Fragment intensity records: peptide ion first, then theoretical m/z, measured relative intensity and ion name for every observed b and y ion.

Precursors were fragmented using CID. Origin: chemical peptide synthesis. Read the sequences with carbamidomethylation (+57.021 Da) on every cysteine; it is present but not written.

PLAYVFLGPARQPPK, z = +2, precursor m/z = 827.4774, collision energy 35
244.166 <37>[y2] 282.181 <138>[b3] 341.218 <374>[y3] 445.245 <188>[b4] 469.277 <54>[y4] 482.290 <33>[y9++] 544.313 <218>[b5] 555.825 <30>[y10++]
593.343 <64>[b11++] 605.359 <48>[y11++] 625.378 <129>[y5] 657.372 <102>[b12++] 686.890 <78>[y12++] 691.381 <307>[b6] 696.415 <108>[y6] 705.898 <108>[b13++]
722.409 <350>[y13++] 754.425 <75>[b14++] 778.951 <69>[y14++] 793.468 <676>[y7] 804.465 <368>[b7] 850.489 <1000>[y8] 861.487 <121>[b8] 958.540 <22>[b9]
963.573 <388>[y9] 1029.577 <53>[b10] 1110.642 <787>[y10] 1185.678 <308>[b11] 1209.710 <228>[y11] 1313.736 <775>[b12] 1372.774 <89>[y12] 1410.789 <14>[b13]
1443.811 <25>[y13] 1507.842 <7>[b14] 1556.895 <10>[y14]

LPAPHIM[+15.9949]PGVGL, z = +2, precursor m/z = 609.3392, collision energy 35
189.123 <30>[y2] 211.144 <10>[b2] 282.181 <26>[b3] 288.192 <20>[y3] 345.213 <3>[y4] 379.234 <5>[b4] 388.710 <6>[b7++] 420.226 <1>[y8++]
437.236 <4>[b8++] 442.266 <714>[y5] 465.747 <97>[b9++] 515.281 <1000>[b10++] 543.792 <382>[b11++] 552.797 <190>[y11++] 589.301 <104>[y6] 629.377 <111>[b6]
702.385 <15>[y7] 776.412 <697>[b7] 839.444 <5>[y8] 873.465 <4>[b8] 930.487 <50>[b9] 936.497 <51>[y9] 1007.534 <36>[y10] 1029.555 <127>[b10]
1086.576 <18>[b11] 1104.587 <4>[y11]

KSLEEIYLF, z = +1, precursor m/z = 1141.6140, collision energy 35
329.218 <13>[b3] 442.234 <74>[y3] 458.261 <100>[b4] 555.318 <103>[y4] 587.304 <252>[b5] 684.360 <50>[y5] 700.388 <792>[b6] 813.403 <65>[y6]
863.451 <740>[b7] 926.487 <2>[y7] 976.535 <1000>[b8] 1013.519 <3>[y8]

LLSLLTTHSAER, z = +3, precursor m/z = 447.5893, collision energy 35
175.119 <3>[y1] 227.175 <164>[b2] 300.148 <4>[y5++] 304.162 <3>[y2] 314.207 <15>[b3] 350.672 <13>[y6++] 375.199 <5>[y3] 401.196 <59>[y7++]
427.292 <13>[b4] 440.269 <2>[b8++] 457.738 <93>[y8++] 462.231 <15>[y4] 483.785 <1>[b9++] 514.280 <57>[y9++] 519.303 <1>[b10++] 540.376 <13>[b5]
557.796 <1000>[y10++] 599.290 <5>[y5] 614.338 <52>[y11++] 641.423 <2>[b6] 700.337 <4>[y6] 801.385 <4>[y7] 879.530 <1>[b8] 914.469 <1>[y8]
966.562 <1>[b9]

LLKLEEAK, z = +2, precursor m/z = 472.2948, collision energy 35
147.113 <27>[y1] 218.150 <435>[y2] 227.175 <127>[b2] 299.202 <1>[b5++] 347.193 <56>[y3] 355.270 <38>[b3] 359.211 <610>[y6++] 363.723 <2>[b6++]
399.242 <5>[b7++] 415.753 <266>[y7++] 468.354 <24>[b4] 476.235 <12>[y4] 589.319 <622>[y5] 597.397 <73>[b5] 717.414 <1000>[y6] 726.440 <585>[b6]
797.477 <92>[b7] 830.498 <89>[y7]

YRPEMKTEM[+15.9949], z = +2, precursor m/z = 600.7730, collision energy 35
295.096 <48>[y2] 320.172 <563>[b2] 396.144 <127>[y3] 403.205 <35>[b6++] 417.224 <13>[b3] 441.191 <56>[y7++] 453.729 <108>[b7++] 518.250 <648>[b8++]
519.241 <46>[y8++] 524.238 <160>[y4] 546.267 <468>[b4] 655.279 <295>[y5] 677.308 <312>[b5] 784.322 <8>[y6] 805.403 <1000>[b6] 881.374 <691>[y7]
906.450 <154>[b7] 1035.493 <325>[b8] 1037.475 <10>[y8]

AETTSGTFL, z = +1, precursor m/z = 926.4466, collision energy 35
279.170 <23>[y2] 302.135 <11>[b3] 380.218 <8>[y3] 403.182 <7>[b4] 437.239 <51>[y4] 490.214 <41>[b5] 524.271 <181>[y5] 547.236 <62>[b6]
625.319 <166>[y6] 648.284 <377>[b7] 726.367 <261>[y7] 795.352 <1000>[b8] 855.409 <13>[y8]

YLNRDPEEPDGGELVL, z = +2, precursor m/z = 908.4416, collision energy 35
277.155 <2>[b2] 344.254 <6>[y3] 391.198 <3>[b3] 473.297 <7>[y4] 509.235 <1>[b8++] 530.318 <6>[y5] 547.299 <39>[b4] 587.340 <15>[y6]
615.275 <5>[b10++] 643.786 <3>[b11++] 662.326 <180>[b5] 672.297 <11>[b12++] 702.367 <9>[y7] 713.346 <5>[y13++] 736.818 <132>[b13++] 759.378 <12>[b6]
770.368 <47>[y14++] 793.360 <599>[b14++] 799.420 <613>[y8] 842.894 <1000>[b15++] 888.421 <128>[b7] 928.462 <42>[y9] 1017.464 <744>[b8] 1057.505 <5>[y10]
1114.516 <26>[b9] 1154.558 <132>[y11] 1229.543 <75>[b10] 1269.584 <39>[y12] 1286.565 <26>[b11] 1343.586 <20>[b12] 1425.686 <10>[y13] 1472.629 <51>[b13]
1539.729 <11>[y14] 1585.713 <26>[b14] 1652.813 <1>[y15] 1684.781 <1>[b15]

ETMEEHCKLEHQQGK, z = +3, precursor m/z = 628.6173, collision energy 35
204.134 <29>[y2] 231.098 <26>[b2] 299.159 <107>[y5++] 332.193 <15>[y3] 362.138 <8>[b3] 379.145 <16>[b6++] 420.222 <140>[y7++] 459.160 <30>[b7++]
460.251 <79>[y4] 484.270 <76>[y8++] 491.181 <11>[b4] 564.285 <337>[y9++] 579.750 <178>[b9++] 597.310 <374>[y5] 620.223 <341>[b5] 632.814 <205>[y10++]
644.271 <26>[b10++] 697.336 <208>[y11++] 712.800 <47>[b11++] 726.353 <122>[y6] 757.282 <67>[b6] 761.857 <507>[y12++] 827.377 <1000>[y13++] 839.437 <108>[y7]
840.859 <34>[b13++] 869.370 <172>[b14++] 877.901 <81>[y14++] 917.313 <7>[b7] 967.532 <6>[y8] 1045.408 <10>[b8] 1127.563 <12>[y9] 1287.534 <9>[b10]